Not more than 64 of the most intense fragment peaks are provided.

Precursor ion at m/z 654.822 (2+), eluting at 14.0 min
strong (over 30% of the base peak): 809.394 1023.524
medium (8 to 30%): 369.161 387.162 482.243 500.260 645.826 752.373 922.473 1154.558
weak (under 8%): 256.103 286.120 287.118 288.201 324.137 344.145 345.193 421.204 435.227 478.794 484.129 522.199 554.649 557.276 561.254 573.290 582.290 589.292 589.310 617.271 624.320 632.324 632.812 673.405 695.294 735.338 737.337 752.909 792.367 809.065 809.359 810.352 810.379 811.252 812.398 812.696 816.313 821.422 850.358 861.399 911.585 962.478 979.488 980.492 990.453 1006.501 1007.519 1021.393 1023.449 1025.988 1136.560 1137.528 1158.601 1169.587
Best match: (cam)-PMTLGYWDIR, 80%; alternatively another sequence or form, 20%
Fragment matches: 288.20 = y2; 589.31 = y4; 752.37 = y5; 809.39 = y6; 922.47 = y7; 1023.52 = y8; 1154.56 = y9; 286.12 = b2; 500.26 = b4; 557.28 = b5; 735.34 = y5-17; 792.37 = y6-17; 1006.50 = y8-17; 1136.56 = y9-18; 1137.53 = y9-17; 369.16 = b3-18; 482.24 = b4-18; 645.83 = precursor-18^2; 435.23 = int(TLGY); 522.20 = int(GYWD)

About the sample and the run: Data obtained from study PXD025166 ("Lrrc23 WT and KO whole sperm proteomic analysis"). The biological source of the sample is Mus musculus. Sperm lysed in 6 M urea, methanol-chloroform precipitation, Rapigest, DTT reduction, iodoacetamide alkylation, in-solution trypsin digestion, C18 tip cleanup; nanoLC C18 18-min gradient on timsTOF Pro, positive mode. Sample conditions: material: sperm; genotype: Lrrc23 knockout; extract: urea lysate, trypsin digest. The digesting enzyme was trypsin. Data acquired on timsTOF Pro.